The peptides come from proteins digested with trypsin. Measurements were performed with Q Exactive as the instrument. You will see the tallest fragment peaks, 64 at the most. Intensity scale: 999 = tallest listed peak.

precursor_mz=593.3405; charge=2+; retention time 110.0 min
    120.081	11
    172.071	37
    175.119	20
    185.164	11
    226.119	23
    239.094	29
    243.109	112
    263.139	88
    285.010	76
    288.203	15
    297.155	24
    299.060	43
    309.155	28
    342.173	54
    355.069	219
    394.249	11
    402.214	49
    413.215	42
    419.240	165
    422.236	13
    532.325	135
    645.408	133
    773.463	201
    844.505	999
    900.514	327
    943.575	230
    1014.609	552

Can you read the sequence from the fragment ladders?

For the precursor at m/z 593.3405 in charge state 2+, the neutral mass is 1184.666 Da.

Starting from water plus a proton (19.018), the y series reads from the C-terminus:
y1 175.119: +156.101 = R
y3 419.240: +244.121 = a gap that may be F + P, or L/I + M (this step gives no order)
y4 532.325: +113.085 = L/I
y5 645.408: +113.083 = L/I
y6 773.463: +128.055 = Q
y7 844.505: +71.042 = A
y8 943.575: +99.070 = V
y9 1014.609: +71.034 = A
Difference between MH+ and the last y ion: 171.06 = a gap that may be G + N (this step gives no order)

Start at 1.007 (a proton) and follow the b series from the N-terminus:
b ion 172.071: +171.064 = a gap that may be G + N (this step gives no order)
b ion 243.109: +71.038 = A
b ion 342.173: +99.064 = V
b ion 413.215: +71.042 = A

Partial sequence: {171.064}AVAQLL{244.121}R. L stands for leucine or isoleucine, which have the same mass.

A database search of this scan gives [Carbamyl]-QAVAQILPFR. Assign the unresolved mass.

[Carbamyl]-Q weighs 171.064, for the gap of 171.064.
PF weighs 244.121, for the gap of 244.121.
Peptide mass: 1184.667 Da (calculated).

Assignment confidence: 0.90
Fragment ions:
mz,ion
844.505,y7
1014.609,y9
943.575,y8
773.463,y6
419.240,y3
532.325,y4
645.408,y5
243.109,b2
342.173,b3
402.214,y3-NH3
413.215,b4
172.071,b1
175.119,y1
120.081,immonium F